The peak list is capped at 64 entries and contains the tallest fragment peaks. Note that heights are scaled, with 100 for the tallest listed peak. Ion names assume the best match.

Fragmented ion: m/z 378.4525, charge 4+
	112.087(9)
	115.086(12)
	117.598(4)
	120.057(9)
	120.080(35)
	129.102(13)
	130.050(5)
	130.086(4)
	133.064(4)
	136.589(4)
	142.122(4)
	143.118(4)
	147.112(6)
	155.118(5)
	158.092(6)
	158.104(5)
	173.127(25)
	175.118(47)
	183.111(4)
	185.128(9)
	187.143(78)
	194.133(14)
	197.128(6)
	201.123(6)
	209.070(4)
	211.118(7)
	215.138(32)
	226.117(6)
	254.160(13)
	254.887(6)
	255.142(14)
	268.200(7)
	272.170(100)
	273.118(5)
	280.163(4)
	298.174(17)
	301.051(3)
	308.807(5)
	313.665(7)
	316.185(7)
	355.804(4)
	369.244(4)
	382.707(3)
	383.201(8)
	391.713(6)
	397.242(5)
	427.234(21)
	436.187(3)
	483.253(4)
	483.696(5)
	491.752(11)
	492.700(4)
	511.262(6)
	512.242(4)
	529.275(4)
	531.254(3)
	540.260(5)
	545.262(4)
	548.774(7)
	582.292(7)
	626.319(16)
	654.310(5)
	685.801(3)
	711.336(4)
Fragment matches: y1 +R at 175.118; y2 +P at 272.170; y2 2+ at 136.589; y4 +QE at 529.275; y5 +P at 626.319; y5 2+ at 313.665; y6 2+ +R at 391.713; y7 2+ +A at 427.234; y8 2+ +E at 491.752; y9 2+ +N at 548.774; b2 +TL at 215.138; b3 +T at 316.185; y1-NH3 at 158.092; y2-H2O at 254.160; y2-NH3 at 255.142; y3-H2O at 383.201; y4-H2O at 511.262; y4-NH3 at 512.242; y6-H2O 2+ at 382.707; y9-NH3 2+ at 540.260; b2-H2O at 197.128; b3-H2O at 298.174; b4-H2O at 397.242; b9-NH3 2+ at 483.253; a2 at 187.143; int(TV-CO) at 173.127; int(TV-H2O) at 183.111; int(TV) at 201.123; int(PQ) at 226.117; imm R-NH3 at 112.087
Leading candidate: TLTVNEARPQEPR
ID confidence: 99%
Mods: none | Molecular formula: C63H107N21O22 | Error: -6.0 ppm | Matched intensity: 69% | Observed mass: 1509.781 Da

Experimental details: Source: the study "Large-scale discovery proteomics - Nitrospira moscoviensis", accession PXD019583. Derived from Nitrospira moscoviensis. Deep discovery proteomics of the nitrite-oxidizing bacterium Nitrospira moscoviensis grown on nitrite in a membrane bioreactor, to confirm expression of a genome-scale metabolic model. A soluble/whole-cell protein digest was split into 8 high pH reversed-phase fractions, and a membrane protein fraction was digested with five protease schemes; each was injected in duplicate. The sample: run type: fraction series; strain: M-1; genome: NZ_CP011801.1; material: cells; medium: NOB mineral salts medium with nitrite; setting: membrane bioreactor, steady state; extract: soluble protein fraction, high pH reversed-phase fractionated; fraction: high pH fraction 2. Digestion protease: trypsin. Spectrometer: Q Exactive.